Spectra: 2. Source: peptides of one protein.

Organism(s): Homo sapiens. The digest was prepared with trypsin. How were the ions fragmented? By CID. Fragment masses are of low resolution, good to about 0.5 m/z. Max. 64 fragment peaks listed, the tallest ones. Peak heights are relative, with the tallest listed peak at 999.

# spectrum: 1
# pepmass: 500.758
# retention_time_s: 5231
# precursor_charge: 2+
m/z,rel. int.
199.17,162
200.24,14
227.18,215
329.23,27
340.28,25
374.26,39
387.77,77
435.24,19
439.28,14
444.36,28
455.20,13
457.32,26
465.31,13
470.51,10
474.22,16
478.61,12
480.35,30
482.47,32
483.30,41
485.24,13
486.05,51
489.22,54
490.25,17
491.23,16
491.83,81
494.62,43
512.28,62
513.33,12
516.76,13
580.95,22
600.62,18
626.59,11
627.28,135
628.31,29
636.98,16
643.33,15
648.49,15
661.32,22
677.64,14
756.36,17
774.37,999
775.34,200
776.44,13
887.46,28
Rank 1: LLFDGDAHL
Estimated confidence: very high
Annotated peaks: a2 199.17, b2 227.18, y3 340.28, b3 374.26, y7²⁺ 387.77, y8²⁺ 444.36, b4 489.22, b4 iso1 490.25, prec-H2O²⁺ 491.83, y5 512.28, y5 iso1 513.33, y6 627.28, y6 iso1 628.31, b6 661.32, y7 774.37, y7 iso1 775.34, y8 887.46

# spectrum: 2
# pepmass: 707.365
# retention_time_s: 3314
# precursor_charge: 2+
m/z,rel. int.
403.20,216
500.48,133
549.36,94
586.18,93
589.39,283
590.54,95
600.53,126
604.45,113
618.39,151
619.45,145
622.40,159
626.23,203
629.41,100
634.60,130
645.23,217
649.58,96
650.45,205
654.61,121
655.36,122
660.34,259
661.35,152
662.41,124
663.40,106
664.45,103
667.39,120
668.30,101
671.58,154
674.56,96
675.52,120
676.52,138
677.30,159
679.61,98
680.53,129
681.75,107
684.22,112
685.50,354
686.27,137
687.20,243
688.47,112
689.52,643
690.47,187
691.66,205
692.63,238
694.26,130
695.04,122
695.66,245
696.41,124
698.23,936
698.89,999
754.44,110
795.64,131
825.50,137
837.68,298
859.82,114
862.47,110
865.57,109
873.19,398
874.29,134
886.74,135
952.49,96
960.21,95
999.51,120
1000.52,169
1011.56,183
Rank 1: AVLQENVAWGNGR
Estimated confidence: very high
Annotated peaks: y4 403.20, y5 589.39, y5 iso1 590.54, b6 655.36, y6 660.34, prec-H2O²⁺ 698.23, b7 754.44, b8 825.50, b9 1011.56

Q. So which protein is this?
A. IgGFc-binding protein (FCGBP, Q9Y6R7).